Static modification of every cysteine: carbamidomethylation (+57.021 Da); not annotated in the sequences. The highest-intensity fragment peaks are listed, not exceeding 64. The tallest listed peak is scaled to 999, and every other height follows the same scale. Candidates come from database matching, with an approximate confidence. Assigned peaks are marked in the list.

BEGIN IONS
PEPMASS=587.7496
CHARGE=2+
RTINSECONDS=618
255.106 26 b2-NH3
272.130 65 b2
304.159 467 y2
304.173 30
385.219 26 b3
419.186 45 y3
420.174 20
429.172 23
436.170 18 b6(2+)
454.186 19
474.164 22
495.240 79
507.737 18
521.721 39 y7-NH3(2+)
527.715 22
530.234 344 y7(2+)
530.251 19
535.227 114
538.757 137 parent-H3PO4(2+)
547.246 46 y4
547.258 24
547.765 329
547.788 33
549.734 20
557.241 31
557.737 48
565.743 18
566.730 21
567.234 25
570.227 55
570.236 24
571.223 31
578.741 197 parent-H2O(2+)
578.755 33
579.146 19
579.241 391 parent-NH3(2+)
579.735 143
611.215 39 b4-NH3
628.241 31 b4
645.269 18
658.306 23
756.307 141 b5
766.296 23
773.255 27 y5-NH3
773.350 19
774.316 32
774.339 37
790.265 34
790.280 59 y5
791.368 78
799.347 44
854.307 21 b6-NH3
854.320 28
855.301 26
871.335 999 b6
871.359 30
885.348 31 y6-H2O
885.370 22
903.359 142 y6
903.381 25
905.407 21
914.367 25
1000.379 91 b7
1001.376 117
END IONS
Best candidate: DRIY[Phospho]QDER - 0.99
Mass error: +2.6 ppm
Bonds covered: 7 of 7
Precursor neutral mass: 1173.485 Da
Order not fixed by the main ion series: none

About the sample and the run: Sample: Homo sapiens. Sample details: strain: HEK293T; material: cell lysate; extract: TiO2 phosphopeptide enrichment. The proteins had been digested by trypsin.